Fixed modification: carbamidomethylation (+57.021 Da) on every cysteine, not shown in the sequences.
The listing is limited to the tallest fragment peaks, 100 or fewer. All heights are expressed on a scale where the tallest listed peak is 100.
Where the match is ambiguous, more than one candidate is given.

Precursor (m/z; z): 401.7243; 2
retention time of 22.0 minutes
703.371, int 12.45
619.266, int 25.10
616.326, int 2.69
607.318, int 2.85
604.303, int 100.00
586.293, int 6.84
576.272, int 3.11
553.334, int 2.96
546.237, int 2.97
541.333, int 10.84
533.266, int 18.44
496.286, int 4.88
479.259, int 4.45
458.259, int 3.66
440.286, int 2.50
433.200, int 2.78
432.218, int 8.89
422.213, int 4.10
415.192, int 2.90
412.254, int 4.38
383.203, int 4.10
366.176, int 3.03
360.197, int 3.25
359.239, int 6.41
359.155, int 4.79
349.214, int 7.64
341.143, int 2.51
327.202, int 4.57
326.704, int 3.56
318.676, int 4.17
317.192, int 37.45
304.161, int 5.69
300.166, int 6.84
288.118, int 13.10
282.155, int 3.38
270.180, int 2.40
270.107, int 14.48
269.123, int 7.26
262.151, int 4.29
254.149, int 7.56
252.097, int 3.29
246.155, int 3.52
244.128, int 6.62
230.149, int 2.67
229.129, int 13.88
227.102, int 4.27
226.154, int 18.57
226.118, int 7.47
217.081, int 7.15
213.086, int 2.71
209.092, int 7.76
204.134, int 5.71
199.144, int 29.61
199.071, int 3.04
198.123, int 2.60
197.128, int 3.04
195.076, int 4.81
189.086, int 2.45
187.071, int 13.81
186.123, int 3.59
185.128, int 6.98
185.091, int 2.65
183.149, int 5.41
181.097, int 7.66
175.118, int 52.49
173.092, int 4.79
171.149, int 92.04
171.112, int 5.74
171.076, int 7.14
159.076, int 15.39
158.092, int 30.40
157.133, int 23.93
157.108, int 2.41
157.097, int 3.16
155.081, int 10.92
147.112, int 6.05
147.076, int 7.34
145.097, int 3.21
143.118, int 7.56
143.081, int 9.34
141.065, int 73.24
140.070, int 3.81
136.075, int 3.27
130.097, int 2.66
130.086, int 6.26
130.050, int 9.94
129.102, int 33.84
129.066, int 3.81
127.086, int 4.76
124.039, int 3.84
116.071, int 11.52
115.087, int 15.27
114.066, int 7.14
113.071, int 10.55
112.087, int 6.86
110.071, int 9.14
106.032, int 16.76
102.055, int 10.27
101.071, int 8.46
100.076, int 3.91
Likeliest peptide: VVATDAAR
Chance of being right: 0.99
Other contenders: none
Molecular formula: C33H59N11O12
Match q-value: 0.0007
Observed mass: 801.434 Da
Residues the ladder does not order: none
Fragment ions:
  604.303 y6
  171.149 a2
  175.118 y1
  317.192 y3
  158.092 y1-NH3
  199.144 b2
  533.266 y5
  270.107 internal ATD-H2O
  229.129 y2-NH3
  288.118 internal ATD
  703.371 y7
  432.218 y4
  112.087 imm(R-NH3)
  300.166 y3-NH3
  586.293 y6-H2O
  359.155 internal ATDA
  246.155 y2
  415.192 y4-NH3
  157.108 y1-H2O
  270.180 b3

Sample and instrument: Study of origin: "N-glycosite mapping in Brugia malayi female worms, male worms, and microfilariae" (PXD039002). Sample organism: Brugia malayi. Recorded for this sample: material: microfilariae; time: microfilariae; treatment: PNGase F deglycosylation in 18O water; extract: total tryptic peptides (no enrichment). Enzymatic digestion was performed using trypsin. How were the spectra acquired? On Q Exactive, using HCD.